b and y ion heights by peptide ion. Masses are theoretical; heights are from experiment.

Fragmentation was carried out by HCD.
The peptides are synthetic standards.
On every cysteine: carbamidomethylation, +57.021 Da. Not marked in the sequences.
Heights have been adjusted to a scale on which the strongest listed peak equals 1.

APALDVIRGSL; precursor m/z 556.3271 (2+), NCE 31
132.102 : 0.020 <y1> / 169.097 : 0.650 <b2> / 240.134 : 0.430 <b3> / 353.218 : 0.100 <b4> / 418.753 : 0.020 <b8 2+> / 432.257 : 0.100 <y4> / 468.245 : 0.070 <b5> / 490.780 : 0.030 <b10 2+> /
520.809 : 0.920 <y10 2+> / 545.341 : 0.250 <y5> / 567.314 : 0.030 <b6> / 644.409 : 0.340 <y6> / 759.436 : 1.000 <y7> / 872.520 : 0.690 <y8> / 943.557 : 0.870 <y9> / 1040.610 : 0.070 <y10>

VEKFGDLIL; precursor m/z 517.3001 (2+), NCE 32
132.102 : 0.550 <y1> / 229.118 : 0.120 <b2> / 245.186 : 0.200 <y2> / 338.669 : 0.030 <b6 2+> / 357.213 : 0.050 <b3> / 395.211 : 0.070 <b7 2+> / 504.282 : 0.070 <b4> / 561.303 : 0.720 <b5> /
676.330 : 0.260 <b6> / 789.414 : 1.000 <b7> / 805.482 : 0.170 <y7> / 902.498 : 0.150 <b8> / 934.524 : 0.080 <y8>

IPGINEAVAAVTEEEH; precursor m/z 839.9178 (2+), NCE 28
156.077 : 0.470 <y1> / 211.144 : 0.060 <b2> / 268.166 : 0.200 <b3> / 285.119 : 0.140 <y2> / 381.250 : 0.120 <b4> / 414.162 : 0.080 <y3> / 495.293 : 0.050 <b5> / 543.205 : 0.060 <y4> /
624.335 : 0.110 <b6> / 644.252 : 0.220 <y5> / 695.372 : 0.080 <b7> / 743.321 : 0.110 <y6> / 783.376 : 1.000 <y15 2+> / 794.441 : 0.110 <b8> / 814.358 : 0.160 <y7> / 865.478 : 0.060 <b9> /
885.395 : 0.300 <y8> / 936.515 : 0.070 <b10> / 984.463 : 0.150 <y9> / 1035.583 : 0.070 <b11> / 1055.500 : 0.130 <y10> / 1184.543 : 0.060 <y11> / 1265.674 : 0.020 <b13> / 1298.586 : 0.170 <y12> /
1394.716 : 0.030 <b14> / 1411.670 : 0.020 <y13> / 1468.691 : 0.090 <y14> / 1523.759 : 0.050 <b15> / 1565.744 : 0.020 <y15>

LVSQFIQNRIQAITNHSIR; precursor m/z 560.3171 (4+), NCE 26
175.119 : 0.010 <y1> / 213.160 : 0.200 <b2> / 243.133 : 0.010 <y6 3+> / 300.192 : 0.020 <b3> / 364.196 : 0.010 <y6 2+> / 375.235 : 0.010 <y3> / 420.738 : 0.010 <y7 2+> / 436.921 : 0.010 <y11 3+> /
512.294 : 0.020 <y4> / 517.622 : 0.020 <y13 3+> / 555.317 : 0.090 <y14 3+> / 575.319 : 0.010 <b5> / 604.339 : 0.170 <y15 3+> / 647.026 : 0.040 <y16 3+> / 676.036 : 1.000 <y17 3+> / 709.059 : 0.090 <y18 3+> /
711.900 : 0.050 <y12 2+> / 727.385 : 0.060 <y6> / 775.929 : 0.120 <y13 2+> / 832.471 : 0.120 <y14 2+> / 840.469 : 0.010 <y7> / 906.005 : 0.230 <y15 2+> / 911.506 : 0.030 <y8> / 1039.564 : 0.020 <y9>

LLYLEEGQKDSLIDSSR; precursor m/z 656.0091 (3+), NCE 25
227.175 : 0.220 <b2> / 289.151 : 0.010 <y5 2+> / 349.183 : 0.040 <y3> / 390.239 : 0.070 <b3> / 464.210 : 0.100 <y4> / 503.323 : 0.010 <b4> / 510.770 : 0.020 <y9 2+> / 577.294 : 0.120 <y5> /
595.309 : 0.020 <b10 2+> / 603.310 : 0.060 <y11 2+> / 638.825 : 0.030 <b11 2+> / 667.831 : 0.080 <y12 2+> / 690.378 : 0.030 <y6> / 732.352 : 0.200 <y13 2+> / 777.410 : 0.030 <y7> / 788.894 : 0.240 <y14 2+> /
870.426 : 1.000 <y15 2+> / 892.437 : 0.030 <y8> / 926.968 : 0.120 <y16 2+> / 1276.642 : 0.020 <b11> / 1389.726 : 0.010 <b12>